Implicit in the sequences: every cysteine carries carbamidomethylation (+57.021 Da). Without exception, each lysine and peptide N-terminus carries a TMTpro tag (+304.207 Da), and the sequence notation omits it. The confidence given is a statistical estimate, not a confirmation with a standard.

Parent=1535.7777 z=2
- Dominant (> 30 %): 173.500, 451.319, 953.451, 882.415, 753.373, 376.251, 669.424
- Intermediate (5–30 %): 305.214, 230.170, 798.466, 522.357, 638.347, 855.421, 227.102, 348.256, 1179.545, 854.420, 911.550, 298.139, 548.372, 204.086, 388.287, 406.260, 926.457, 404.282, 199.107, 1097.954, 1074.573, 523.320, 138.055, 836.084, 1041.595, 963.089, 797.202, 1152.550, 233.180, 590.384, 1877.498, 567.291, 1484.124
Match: AFDDEAPEPEAAPSLWEIEFAK [confident]
Molecular formula: C129[13C]14H210N26[15N]4O44
Calculated mass: 3069.5468 Da
Source protein: Small ribosomal subunit protein mS31 (Mrps31, B0BN56)
Protein positions: 254-275
Taxon: Rattus norvegicus
Order not fixed by the main ion series: P7-E8, P9-E17
Peak identities:
451.319 → y1
953.451 → b6
882.415 → b5
753.373 → b4
376.251 → b1
669.424 → y3
305.214 → intact tag
798.466 → y4
522.357 → y2
638.347 → b3
227.102 → internal PE
348.256 → a1
1179.545 → b8
854.420 → a5
911.550 → y5
298.139 → internal EAP
199.107 → internal PE-CO
523.320 → b2

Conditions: Sample origin: Rattus norvegicus. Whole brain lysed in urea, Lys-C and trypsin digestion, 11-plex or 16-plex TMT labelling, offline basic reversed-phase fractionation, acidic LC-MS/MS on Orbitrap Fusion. The protease here was trypsin. Instrument: Orbitrap Fusion (fragmentation by HCD).